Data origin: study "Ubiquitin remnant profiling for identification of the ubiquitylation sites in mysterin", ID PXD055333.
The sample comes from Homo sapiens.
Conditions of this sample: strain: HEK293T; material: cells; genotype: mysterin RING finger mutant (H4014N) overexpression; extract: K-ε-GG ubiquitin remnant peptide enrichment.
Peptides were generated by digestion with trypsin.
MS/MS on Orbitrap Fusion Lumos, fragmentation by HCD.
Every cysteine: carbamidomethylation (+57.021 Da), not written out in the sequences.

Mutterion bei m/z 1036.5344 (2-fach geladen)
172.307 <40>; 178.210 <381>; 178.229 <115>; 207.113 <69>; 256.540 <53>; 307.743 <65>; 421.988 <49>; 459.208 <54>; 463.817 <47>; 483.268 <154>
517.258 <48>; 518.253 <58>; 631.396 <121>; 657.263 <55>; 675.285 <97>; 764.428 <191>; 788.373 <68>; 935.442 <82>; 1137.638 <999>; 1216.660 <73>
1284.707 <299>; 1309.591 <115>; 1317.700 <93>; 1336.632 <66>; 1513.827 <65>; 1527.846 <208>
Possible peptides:
- TDTLEDLFPTTK[GG]IPNPR, strong, 90%
Mods: a diglycine remnant of ubiquitin on K12 | Calculated monoisotopic mass: 2071.0586 Da | Error: -2.1 ppm | Intensity explained: 48% | Bond coverage: 4 of 16 | Source protein: X-ray repair cross-complementing protein 5 (XRCC5, P13010) | Stretches of unproven order: T1-D6, P9-I13, P14-R17
What each peak is: y4+ 483.27, y9+ 1137.64, y10+ 1284.71, b6+ 675.29, b7+ 788.37, b8+ 935.44, int(DTLE) 459.21